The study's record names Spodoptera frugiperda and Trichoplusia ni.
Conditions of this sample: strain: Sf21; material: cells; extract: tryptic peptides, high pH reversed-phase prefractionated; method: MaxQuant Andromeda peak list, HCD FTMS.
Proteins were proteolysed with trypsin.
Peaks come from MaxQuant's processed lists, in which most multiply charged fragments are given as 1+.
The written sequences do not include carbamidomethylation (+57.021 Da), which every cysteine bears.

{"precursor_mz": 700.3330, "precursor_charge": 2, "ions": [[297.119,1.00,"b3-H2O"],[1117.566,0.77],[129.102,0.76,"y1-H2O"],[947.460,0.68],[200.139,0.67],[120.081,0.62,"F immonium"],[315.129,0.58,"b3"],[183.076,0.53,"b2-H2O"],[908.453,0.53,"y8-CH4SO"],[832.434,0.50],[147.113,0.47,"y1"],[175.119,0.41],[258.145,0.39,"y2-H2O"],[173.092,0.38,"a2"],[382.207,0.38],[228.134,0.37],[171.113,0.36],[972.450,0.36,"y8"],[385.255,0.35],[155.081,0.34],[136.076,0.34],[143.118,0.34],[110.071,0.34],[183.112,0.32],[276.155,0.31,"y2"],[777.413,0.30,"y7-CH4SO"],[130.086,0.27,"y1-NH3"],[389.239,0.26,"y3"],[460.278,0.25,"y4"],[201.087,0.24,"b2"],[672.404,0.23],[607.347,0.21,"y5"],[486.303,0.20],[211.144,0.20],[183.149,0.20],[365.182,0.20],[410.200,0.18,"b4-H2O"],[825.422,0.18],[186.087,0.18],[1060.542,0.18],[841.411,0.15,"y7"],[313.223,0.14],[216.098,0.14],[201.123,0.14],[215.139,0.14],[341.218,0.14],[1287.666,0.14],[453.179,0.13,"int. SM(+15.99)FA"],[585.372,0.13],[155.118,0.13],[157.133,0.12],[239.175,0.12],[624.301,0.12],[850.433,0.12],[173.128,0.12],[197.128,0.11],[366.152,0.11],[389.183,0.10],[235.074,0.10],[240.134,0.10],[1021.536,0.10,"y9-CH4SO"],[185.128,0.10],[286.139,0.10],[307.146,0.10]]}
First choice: EANIMSM(+15.99)FAIEK
Confidence: 0.65
Other contenders: EANIM(+15.99)SMFAIEK [0.35]
Localization is not certain.
Protein match: SFRICE_003950 (LOC118266917, A0A2H1WK56) | Residues: 112-123 | Observed mass: 1398.651 Da